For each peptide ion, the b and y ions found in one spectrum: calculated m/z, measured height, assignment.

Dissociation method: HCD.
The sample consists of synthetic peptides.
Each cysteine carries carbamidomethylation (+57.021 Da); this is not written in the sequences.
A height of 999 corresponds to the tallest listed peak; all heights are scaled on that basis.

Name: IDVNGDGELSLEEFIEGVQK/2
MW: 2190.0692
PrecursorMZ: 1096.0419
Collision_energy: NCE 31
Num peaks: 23
147.113 90 y1
229.118 528 b2
275.171 313 y2
328.187 234 b3
374.240 79 y3
431.261 999 y4
442.230 94 b4
499.251 52 b5
560.304 891 y5
614.278 114 b6
673.388 409 y6
800.342 216 b8
820.456 427 y7
913.426 59 b9
949.499 435 y8
1078.542 678 y9
1191.626 399 y10
1278.658 945 y11
1391.742 508 y12
1520.784 120 y13
1577.806 278 y14
1692.833 122 y15
1749.854 178 y16

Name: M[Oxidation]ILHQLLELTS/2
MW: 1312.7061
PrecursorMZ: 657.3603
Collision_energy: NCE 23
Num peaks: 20
207.098 499 y2
261.127 17 b2
320.182 129 y3
374.211 14 b3
376.710 22 b6(2+)
433.252 86 b7(2+)
449.224 71 y4
497.773 941 b8(2+)
511.270 17 b4
554.315 584 b9(2+)
562.308 25 y5
604.839 999 b10(2+)
675.392 5 y6
752.412 122 b6
865.496 293 b7
940.510 7 y8
994.539 898 b8
1053.594 10 y9
1107.623 611 b9
1208.671 8 b10

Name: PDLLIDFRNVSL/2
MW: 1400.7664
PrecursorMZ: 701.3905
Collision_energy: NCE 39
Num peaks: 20
132.102 23 y1
213.087 999 b2
219.134 33 y2
326.171 650 b3
432.245 4 y4
439.255 77 b4
485.771 5 b8(2+)
542.793 7 b9(2+)
552.339 6 b5
588.346 35 y5
667.366 5 b6
735.415 586 y6
814.435 6 b7
850.442 246 y7
963.526 231 y8
970.536 6 b8
1076.610 152 y9
1084.579 20 b9
1189.694 81 y10
1304.721 82 y11